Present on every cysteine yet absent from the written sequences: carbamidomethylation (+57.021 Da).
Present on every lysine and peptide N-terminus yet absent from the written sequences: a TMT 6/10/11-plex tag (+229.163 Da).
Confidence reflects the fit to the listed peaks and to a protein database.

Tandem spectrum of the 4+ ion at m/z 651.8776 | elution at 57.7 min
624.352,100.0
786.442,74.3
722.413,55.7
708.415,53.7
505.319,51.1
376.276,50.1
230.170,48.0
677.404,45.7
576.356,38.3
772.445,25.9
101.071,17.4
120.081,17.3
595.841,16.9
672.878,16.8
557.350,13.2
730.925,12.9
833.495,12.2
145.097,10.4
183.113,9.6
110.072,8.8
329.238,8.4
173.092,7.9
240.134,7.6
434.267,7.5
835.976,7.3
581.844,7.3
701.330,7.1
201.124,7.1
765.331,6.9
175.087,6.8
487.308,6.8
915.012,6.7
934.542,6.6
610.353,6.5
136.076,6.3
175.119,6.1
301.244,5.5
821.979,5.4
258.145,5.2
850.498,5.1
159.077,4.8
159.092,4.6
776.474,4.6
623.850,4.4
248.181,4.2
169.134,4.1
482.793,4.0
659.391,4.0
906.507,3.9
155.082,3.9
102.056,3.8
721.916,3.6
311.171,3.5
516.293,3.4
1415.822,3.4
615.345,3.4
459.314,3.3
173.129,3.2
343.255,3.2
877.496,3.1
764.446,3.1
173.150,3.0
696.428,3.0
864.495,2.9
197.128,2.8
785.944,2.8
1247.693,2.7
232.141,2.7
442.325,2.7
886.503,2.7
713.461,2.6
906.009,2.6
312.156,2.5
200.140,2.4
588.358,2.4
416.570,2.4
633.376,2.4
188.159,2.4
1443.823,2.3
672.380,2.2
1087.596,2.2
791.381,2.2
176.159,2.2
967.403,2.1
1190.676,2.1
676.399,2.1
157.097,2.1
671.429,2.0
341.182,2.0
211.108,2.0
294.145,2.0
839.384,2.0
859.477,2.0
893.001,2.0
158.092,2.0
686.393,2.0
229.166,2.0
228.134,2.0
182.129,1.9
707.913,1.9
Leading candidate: VLDRPGPPEGPVQVTGVTAEK (confidence 99%)
Elemental formula: C110[13C]8H196N28[15N]2O35 | Calculated monoisotopic mass: 2603.4688 Da | Share of listed intensity explained: 73% | Backbone bonds with an ion: 17 of 20 | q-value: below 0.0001 | Protein: Titin (Ttn, A2ASS6) | Residues: 25504-25524 | Organism: Mus musculus | Order not shown by the fragments: R4-G6, P8-E9
Matched peaks: imm(Q) 101.071, imm(E) 102.056, internal TA-CO 145.097, internal PG 155.082, internal GV 157.097, internal TG 159.077, internal PV-CO 169.134, internal TA 173.092, internal VT-CO 173.129, internal VT-H2O 183.113, internal PV 197.128, internal VQ-CO 200.140, internal VT 201.124, internal VQ 228.134, whole tag 230.170, internal VTG-H2O 240.134, internal VTG 258.145, a1 301.244, b1 329.238, y1 376.276, b6²⁺ 434.267, b2 442.325, b7²⁺ 482.793, y2-H2O 487.308, y2 505.319, b3 557.350, y3 576.356, b9²⁺ 595.841, b10-H2O²⁺ 615.345, b10²⁺ 624.352, y4-H2O 659.391, b11²⁺ 672.878, y4 677.404, b4-NH3 696.428, y12²⁺ 707.913, b12²⁺ 722.413, y5 776.474, b13²⁺ 786.442, y6 833.495, b14²⁺ 835.976, b6-NH3 850.498, b15-H2O²⁺ 877.496, b15²⁺ 886.503, b16-H2O²⁺ 906.009, b16-NH3²⁺ 906.507, b16²⁺ 915.012, y7 934.542, b9 1190.676, b10 1247.693, a12 1415.822, b12 1443.823

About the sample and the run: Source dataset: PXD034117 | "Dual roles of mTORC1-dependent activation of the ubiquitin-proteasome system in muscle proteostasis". The sample material stems from Mus musculus. Experimental condition: material: skeletal muscle. The proteins had been digested by trypsin. The mass spectrometer used for acquisition was Q Exactive HF.